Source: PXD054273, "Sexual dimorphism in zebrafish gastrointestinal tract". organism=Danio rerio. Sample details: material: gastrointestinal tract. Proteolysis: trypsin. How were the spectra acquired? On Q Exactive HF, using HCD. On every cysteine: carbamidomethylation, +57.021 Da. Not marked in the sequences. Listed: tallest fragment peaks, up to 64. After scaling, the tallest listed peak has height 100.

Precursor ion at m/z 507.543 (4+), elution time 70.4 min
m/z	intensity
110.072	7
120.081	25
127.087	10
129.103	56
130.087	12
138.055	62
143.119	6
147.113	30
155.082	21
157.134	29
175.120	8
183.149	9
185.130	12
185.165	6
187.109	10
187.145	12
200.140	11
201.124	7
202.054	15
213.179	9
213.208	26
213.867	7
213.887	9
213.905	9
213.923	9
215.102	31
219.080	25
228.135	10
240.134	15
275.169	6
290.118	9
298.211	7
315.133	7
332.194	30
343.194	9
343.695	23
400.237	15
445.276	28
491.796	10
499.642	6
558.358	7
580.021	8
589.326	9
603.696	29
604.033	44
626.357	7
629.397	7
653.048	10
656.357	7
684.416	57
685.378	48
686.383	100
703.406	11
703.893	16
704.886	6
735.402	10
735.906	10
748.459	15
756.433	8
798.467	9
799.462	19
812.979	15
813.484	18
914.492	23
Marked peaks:
mz,ion
147.113,y1 +K
275.169,y3 +GA
332.194,y4 +G
445.276,y5 +L
558.358,y6 +I
629.397,y7 +A
684.416,y13 2+
748.459,y14 2+ +K
812.979,y15 2+ +E
580.021,y16 3+ +L
603.696,y17 3+ +A
219.080,b2 +AM(+15.99)
290.118,b3 +A
735.402,b13 2+
129.103,y1-H2O
130.087,y1-NH3
200.140,y2-H2O
201.124,y2-NH3
155.082,b2-CH4SO
228.135,int LGG
298.211,int LAI
120.081,Imm-F
604.033,y17 3+ isotope
735.906,b13 2+ isotope
813.484,y15 2+ isotope
Assignment: AM(+15.99)ALEKPQRPFLAILGGAK
Reliability: 0.99
Molecular formula: C92H155N25O24S
Calculated mass: 2026.1398 Da
Share of listed intensity explained: 44%
Bonds covered: 11 of 18
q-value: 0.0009
Species: Danio rerio
Precursor neutral mass: 2026.143 Da
Peptide ends: one end was not made by the enzyme
Stretches of unproven order: A1-M2, P7-L12, G17-A18